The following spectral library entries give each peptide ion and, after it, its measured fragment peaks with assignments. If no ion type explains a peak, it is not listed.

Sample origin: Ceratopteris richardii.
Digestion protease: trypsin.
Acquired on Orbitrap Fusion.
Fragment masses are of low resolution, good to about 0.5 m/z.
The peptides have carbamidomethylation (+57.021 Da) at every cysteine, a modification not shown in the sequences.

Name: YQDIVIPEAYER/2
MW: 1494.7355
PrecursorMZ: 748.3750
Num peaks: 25
292.2 7 b2
407.2 10 b3
492.1 7 a4
520.3 17 b4
521.4 3 b4+i
538.2 3 y4
591.3 6 a5
601.3 4 b5-H2O
619.3 21 b5
620.3 4 b5+i
667.4 3 y5
715.3 5 b6-NH3
716.2 3 b6-NH3+i
732.3 44 b6
733.2 16 b6+i
764.4 100 y6
765.3 30 y6+i
877.4 50 y7
878.4 27 y7+i
976.5 49 y8
977.5 18 y8+i
1089.5 9 y9
1090.5 4 y9+i
1204.6 24 y10
1205.5 16 y10+i
ID confidence: near certain, 99%

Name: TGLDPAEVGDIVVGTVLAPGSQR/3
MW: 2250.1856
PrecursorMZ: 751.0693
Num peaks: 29
387.1 6 b4
544.3 90 y5
545.3 22 y5+i
584.3 9 b12²⁺
615.3 59 y6
616.3 19 y6+i
633.9 11 b13²⁺
662.3 5 b14²⁺
684.2 8 b7
703.9 19 b15-H2O²⁺
712.9 13 b15²⁺
728.4 84 y7
729.4 30 y7+i
762.5 24 b16²⁺
783.3 12 b8
819.1 92 b17²⁺
827.4 3 y8
854.6 100 b18²⁺
924.2 20 y19-H2O²⁺
928.4 3 y9
985.5 4 y10
1068.4 9 b11
1069.5 4 b11+i
1167.5 24 b12
1168.5 13 b12+i
1266.6 5 b13
1406.7 10 b15-H2O
1407.6 7 b15-H2O+i
1424.7 3 b15
ID confidence: near certain, 99%